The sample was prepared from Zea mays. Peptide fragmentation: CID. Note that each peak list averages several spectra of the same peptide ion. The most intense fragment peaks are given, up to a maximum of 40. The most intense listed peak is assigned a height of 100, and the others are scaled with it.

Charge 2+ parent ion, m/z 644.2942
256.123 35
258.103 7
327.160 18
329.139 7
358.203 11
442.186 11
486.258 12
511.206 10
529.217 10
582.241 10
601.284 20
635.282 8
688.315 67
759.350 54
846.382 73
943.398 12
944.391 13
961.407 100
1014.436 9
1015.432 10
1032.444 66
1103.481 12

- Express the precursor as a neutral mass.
  In daltons, 1286.574, from (m/z − 1.00728) × 2.

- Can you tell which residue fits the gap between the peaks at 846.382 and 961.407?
  Delta = 115.025; match: aspartate (D) (residue mass 115.027).

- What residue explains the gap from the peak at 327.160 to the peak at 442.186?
  For a gap of 115.026, the match is aspartate (D), with residue mass 115.027.

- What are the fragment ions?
  - y3, 358.203
- y4, 486.258
- y5, 601.284
- y6, 688.315
- y7, 759.350
- y8, 846.382
- y9, 961.407
- y10, 1032.444
- y11, 1103.481
- b3, 256.123
- b4, 327.160
- b5, 442.186
- b6, 529.217
- y9-H2O, 943.398
- y10-H2O, 1014.436
- b6-H2O, 511.206
- b7-H2O, 582.241
- prec-H2O(2+), 635.282
- int. AAD, 258.103
- int. AAAD, 329.139
- y9-H2O iso1, 944.391
- y10-H2O iso1, 1015.432

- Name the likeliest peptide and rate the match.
  (ac)-AAAADSASDQNPK
Confidence in the match: 0.99